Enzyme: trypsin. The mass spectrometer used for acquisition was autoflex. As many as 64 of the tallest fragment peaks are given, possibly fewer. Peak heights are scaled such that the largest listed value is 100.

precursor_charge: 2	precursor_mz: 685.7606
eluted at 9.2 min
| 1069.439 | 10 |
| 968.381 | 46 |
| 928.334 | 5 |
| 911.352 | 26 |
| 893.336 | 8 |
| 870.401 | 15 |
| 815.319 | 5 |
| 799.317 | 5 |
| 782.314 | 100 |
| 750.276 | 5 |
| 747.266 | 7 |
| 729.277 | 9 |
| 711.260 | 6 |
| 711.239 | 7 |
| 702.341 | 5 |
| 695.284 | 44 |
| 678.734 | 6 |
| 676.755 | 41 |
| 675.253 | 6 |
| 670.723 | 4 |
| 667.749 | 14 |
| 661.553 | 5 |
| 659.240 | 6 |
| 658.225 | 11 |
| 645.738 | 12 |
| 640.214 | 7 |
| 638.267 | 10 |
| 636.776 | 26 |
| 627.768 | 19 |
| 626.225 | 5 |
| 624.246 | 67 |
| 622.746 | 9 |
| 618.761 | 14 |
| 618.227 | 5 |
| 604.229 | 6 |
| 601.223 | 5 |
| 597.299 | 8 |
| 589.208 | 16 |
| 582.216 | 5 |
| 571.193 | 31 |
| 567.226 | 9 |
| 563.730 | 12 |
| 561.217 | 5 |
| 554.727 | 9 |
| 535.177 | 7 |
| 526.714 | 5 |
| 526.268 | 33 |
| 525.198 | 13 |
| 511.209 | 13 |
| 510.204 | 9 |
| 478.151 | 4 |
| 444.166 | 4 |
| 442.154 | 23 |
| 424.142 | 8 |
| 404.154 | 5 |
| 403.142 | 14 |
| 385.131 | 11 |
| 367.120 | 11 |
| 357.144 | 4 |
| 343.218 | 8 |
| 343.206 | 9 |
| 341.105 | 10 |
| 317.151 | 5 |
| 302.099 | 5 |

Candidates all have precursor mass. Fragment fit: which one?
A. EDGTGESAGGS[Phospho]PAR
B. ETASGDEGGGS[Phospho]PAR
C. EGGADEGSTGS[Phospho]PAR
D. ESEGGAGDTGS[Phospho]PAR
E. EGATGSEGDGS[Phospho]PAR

Option A. Matched ions (b and y): 14 for A, 6 for B, 3 for C, 6 for D and 3 for E.

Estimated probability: 99%
Peak assignments:
343.206 → y(3)
510.204 → y(4)
567.226 → y(5)
624.246 → y(6)
695.284 → y(7)
782.314 → y(8)
911.352 → y(9)
968.381 → y(10)
1069.439 → y(11)
563.730 → y(12)++
302.099 → b(3)
403.142 → b(4)
589.208 → b(6)
747.266 → b(8)
526.268 → y(6)-H3PO4
597.299 → y(7)-H3PO4
893.336 → y(9)-H2O
870.401 → y(10)-H3PO4
554.727 → y(12)-H2O++
385.131 → b(4)-H2O
442.154 → b(5)-H2O
571.193 → b(6)-H2O
658.225 → b(7)-H2O
729.277 → b(8)-H2O
636.776 → parent-H3PO4++
676.755 → parent-H2O++